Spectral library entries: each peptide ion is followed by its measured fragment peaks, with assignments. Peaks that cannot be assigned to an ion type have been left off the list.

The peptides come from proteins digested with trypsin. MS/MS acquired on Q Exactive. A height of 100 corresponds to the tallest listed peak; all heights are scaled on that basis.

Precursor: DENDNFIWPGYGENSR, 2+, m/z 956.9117
120.081 8 F immonium
136.076 3 Y immonium
159.091 2 W immonium
175.119 5 y1
217.082 6 a2
230.077 8 int(ND)
244.095 2 int(EN)
245.077 6 b2
262.120 2 int(NF)
318.147 2 int(PGY)
341.109 2 b3-H2O
344.121 2 int(NDN)
359.122 3 b3
359.167 2 y3-NH3
376.193 5 y3
377.145 2 int(DNF)
456.136 1 b4-H2O
457.129 2 b4-NH3
474.149 6 b4
491.191 3 int(NDNF)
562.260 7 y5
571.166 3 b5-NH3
588.194 2 b5
735.259 10 b6
782.338 5 y7
862.367 8 y8-NH3
879.398 100 y8
1047.459 2 y9-H2O
1048.457 6 y9-NH3
1065.478 62 y9
1178.558 20 y10
1325.626 3 y11
Assignment confidence: almost certain, 99%

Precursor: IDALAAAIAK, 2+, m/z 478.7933
115.087 4 int(AA-CO)
129.102 18 y1-H2O
130.087 8 y1-NH3
143.082 10 int(AA)
147.113 18 y1
157.134 31 int(AL-CO)
159.076 6 int(DA-CO)
185.129 24 int(AL)
187.071 10 int(DA)
200.140 7 y2-H2O
201.124 48 a2
214.119 37 int(AAA)
218.150 41 y2
229.119 100 b2
256.166 39 int(ALA)
272.160 4 a3
282.145 4 b3-H2O
300.156 49 b3
327.203 51 int(ALAA)
331.235 24 y3
371.193 18 int(DALA)
402.272 16 y4
473.310 18 y5
544.347 46 y6
657.433 12 y7
728.468 23 y8
843.491 24 y9
Assignment confidence: almost certain, 99%

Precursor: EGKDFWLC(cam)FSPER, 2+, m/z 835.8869
102.055 10 a1
112.087 9 R-NH3 immonium
120.081 37 F immonium
133.042 6 C(cam) immonium
158.092 9 y1-NH3
175.119 74 y1
186.125 21 int(GK)
235.107 37 int(FS)
244.130 6 int(KD)
263.103 13 int(DF)
297.155 9 b3-H2O
384.190 23 y3-NH3
401.217 20 y3
412.182 48 b4-H2O
430.193 14 b4
471.223 11 y4-NH3
488.245 8 y4
559.259 11 b5-H2O
577.265 13 b5
635.319 24 y5
795.350 98 y6
908.428 100 y7
1094.513 67 y8
1241.558 41 y9
1356.599 78 y10
Assignment confidence: almost certain, 99%

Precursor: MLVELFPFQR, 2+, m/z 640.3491
101.071 2 Q immonium
102.056 3 E immonium
104.053 23 M immonium
120.081 25 F immonium
158.092 2 y1-NH3
175.119 19 y1
185.165 7 int(LV-CO)
201.124 12 int(VE-CO)
213.160 4 int(LV)
215.139 5 int(EL-CO)
217.137 100 a2
229.118 24 int(VE)
233.165 2 int(LF-CO)
243.133 2 int(EL)
245.131 54 b2
261.159 2 int(LF)
276.135 2 int(FQ)
286.152 10 y2-NH3
303.177 3 y2
342.202 10 int(LVE)
344.201 5 b3
373.185 9 int(PFQ)
390.200 2 int(ELF)
433.220 2 y3-NH3
473.245 3 b4
530.275 22 y4-NH3
547.299 58 y4
694.369 42 y5
807.444 25 y6
918.481 5 y7-H2O
936.493 45 y7
1035.563 44 y8
Assignment confidence: almost certain, 99%